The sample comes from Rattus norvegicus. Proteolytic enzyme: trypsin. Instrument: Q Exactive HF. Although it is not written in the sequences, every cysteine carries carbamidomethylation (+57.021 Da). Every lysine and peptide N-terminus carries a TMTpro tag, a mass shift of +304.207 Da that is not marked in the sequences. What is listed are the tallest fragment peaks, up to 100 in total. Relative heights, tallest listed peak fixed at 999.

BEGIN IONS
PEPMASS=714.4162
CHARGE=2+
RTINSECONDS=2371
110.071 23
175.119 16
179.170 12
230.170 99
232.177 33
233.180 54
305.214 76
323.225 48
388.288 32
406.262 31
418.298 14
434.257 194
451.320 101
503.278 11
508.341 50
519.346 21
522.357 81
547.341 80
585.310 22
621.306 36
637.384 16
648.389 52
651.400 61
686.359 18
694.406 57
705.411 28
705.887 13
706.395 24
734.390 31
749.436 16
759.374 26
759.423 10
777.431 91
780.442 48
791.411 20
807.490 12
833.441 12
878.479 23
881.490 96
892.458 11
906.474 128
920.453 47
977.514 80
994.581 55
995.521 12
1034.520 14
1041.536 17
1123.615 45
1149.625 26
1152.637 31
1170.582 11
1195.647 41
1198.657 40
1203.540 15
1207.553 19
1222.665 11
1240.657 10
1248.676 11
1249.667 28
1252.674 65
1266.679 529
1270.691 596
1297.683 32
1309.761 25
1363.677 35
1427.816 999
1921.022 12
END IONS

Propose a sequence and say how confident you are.
EITEEAK (near certain)

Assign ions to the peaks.
- precursor, 1427.816
- b1, 434.257
- b5, 906.474
- y1, 451.320
- y5, 881.490
- b4, 777.431
- y2, 522.357
- b6, 977.514
- b2, 547.341
- cleaved tag, 305.214
- y3, 651.400
- y6, 994.581
- b3, 648.389
- y4, 780.442
- a1, 406.262
- precursor-18^2, 705.411
- a5, 878.479
- a2, 519.346
- a4, 749.436
- b4-18, 759.423

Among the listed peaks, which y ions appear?
y1, y2, y3, y4, y5 and y6.